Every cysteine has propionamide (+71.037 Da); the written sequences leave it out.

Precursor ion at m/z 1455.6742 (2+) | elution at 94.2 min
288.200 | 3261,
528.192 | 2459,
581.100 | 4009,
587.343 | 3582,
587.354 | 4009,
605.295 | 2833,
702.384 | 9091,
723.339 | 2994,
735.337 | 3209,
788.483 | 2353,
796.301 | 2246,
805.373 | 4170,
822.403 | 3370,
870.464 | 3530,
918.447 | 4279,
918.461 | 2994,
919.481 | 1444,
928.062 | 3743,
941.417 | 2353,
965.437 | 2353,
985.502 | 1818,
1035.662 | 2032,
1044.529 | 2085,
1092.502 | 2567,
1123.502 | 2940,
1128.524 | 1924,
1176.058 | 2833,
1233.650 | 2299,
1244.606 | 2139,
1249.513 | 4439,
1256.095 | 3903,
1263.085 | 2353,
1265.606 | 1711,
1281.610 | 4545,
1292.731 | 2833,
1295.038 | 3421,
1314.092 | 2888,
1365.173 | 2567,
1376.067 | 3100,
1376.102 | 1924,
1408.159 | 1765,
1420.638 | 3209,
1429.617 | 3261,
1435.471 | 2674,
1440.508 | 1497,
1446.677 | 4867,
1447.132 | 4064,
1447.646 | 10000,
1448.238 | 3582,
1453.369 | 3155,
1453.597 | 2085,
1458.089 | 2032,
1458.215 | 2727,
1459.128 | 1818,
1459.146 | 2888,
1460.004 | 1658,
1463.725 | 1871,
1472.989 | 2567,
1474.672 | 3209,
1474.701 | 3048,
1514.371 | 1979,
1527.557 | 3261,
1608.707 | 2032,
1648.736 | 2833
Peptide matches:
1. VPSSYAEALCGLCGNFNGDPADDLALR, probability 90%
Modifications: only the fixed ones | Formula: C124H192N34O43S2 | Precursor mass error: +0.5 ppm | Explained intensity: 28% | Backbone bonds with an ion: 12 of 26 | Observed mass: 2909.334 Da | Order taken from the database: V1-S3, S4-A6, E7-A8, G11-L12, G14-G18, P20-A21, D23-A25, L26-R27
Annotated peaks:
- y2, 288.200
- y5, 587.354
- b6, 605.295
- y6, 702.384
- b8, 805.373
- y8, 870.464
- b9, 918.461
- y9, 985.502
- b10, 1092.502
- b12-H2O, 1244.606
- y24(2+), 1314.092
- precursor-H2O(2+), 1446.677
- precursor-NH3(2+), 1447.132
- y14, 1474.701
- y15, 1648.736

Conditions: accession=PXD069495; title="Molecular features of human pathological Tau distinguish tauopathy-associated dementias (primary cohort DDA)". The origin of the sample is Homo sapiens. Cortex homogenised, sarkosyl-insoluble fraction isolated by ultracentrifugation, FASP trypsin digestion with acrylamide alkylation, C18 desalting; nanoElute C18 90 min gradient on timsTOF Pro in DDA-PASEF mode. Experimental condition: material: cerebral cortex; clinical group: Alzheimer disease; extract: sarkosyl-insoluble fraction. The peptides result from digestion with trypsin. Acquired on timsTOF Pro.